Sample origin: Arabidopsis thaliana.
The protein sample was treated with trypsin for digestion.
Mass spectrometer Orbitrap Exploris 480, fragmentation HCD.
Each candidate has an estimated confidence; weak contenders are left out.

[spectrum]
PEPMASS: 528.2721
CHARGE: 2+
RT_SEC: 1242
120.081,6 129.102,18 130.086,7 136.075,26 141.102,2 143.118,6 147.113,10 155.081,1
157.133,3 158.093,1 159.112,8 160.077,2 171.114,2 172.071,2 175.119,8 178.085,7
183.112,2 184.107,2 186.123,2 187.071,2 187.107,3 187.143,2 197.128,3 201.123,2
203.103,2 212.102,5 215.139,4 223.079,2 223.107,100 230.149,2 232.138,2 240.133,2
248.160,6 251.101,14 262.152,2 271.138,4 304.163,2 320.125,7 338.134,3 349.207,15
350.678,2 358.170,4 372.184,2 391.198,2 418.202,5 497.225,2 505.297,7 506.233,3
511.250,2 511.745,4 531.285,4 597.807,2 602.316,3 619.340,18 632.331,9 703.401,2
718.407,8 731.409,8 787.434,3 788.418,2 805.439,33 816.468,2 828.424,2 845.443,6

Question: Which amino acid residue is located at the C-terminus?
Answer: Residue: lysine (K).

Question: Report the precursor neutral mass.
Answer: The calculation (m/z − 1.00728) × 2 returns 1054.530 Da.

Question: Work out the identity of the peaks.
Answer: y1-18 (129.10); y1-17 (130.09); imm Y (136.08); y1 (147.11); int SV-28 (159.11); int NG (172.07); int VT-18 (183.11); int SV (187.11); int VT (201.12); int TT (203.10); a2 (223.11); y2-18 (230.15); y2 (248.16); b2 (251.10); int VNG (271.14); b3-18 (320.13); b3 (338.13); y3 (349.21); int SVNG (358.17); int NGVT (372.18); y5 (505.30); y6-17 (602.32); y6 (619.34); y7 (718.41); y8-18 (787.43); y8-17 (788.42); y8 (805.44)

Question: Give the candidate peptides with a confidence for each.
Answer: SYSVNGVTTK
P(correct): 0.99
Also possible: -

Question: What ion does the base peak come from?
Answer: At m/z 223.107 the ion is a2, which denotes the first 2 residues (SY), charge 1+, minus CO.

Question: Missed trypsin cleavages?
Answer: No missed cleavages.

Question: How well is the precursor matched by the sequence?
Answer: Calculation gives m/z 528.2720, hence an error of +0.1 ppm.

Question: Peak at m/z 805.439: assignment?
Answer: The m/z 805.439 peak is y8, meaning the last 8 residues (SVNGVTTK), charge 1+.